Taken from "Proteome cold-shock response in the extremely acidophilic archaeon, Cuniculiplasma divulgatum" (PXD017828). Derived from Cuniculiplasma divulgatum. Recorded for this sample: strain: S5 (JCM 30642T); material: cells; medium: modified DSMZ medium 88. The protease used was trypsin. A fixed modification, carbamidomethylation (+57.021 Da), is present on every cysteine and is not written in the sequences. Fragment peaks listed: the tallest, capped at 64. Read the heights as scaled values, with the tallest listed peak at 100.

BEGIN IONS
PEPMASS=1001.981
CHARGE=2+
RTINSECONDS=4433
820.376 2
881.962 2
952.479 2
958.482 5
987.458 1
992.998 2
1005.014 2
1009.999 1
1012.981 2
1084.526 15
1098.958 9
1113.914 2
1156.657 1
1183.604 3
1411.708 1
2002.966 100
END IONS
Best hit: GEEYIDIVPFNGSYFPR
Match confidence: 90%
Next best: nothing close
Elemental formula: C94H131N21O28 | Theoretical neutral mass: 2001.9472 Da | Explained intensity: 81% | Bond coverage: 3 of 16 | Species: Cuniculiplasma divulgatum | Order taken from the database: G1-I5, D6-I7, P9-R17
Peak identities: 820.38 [b7] | 1084.53 [y9] | 1183.60 [y10] | 1411.71 [y12] | 2002.97 [parent]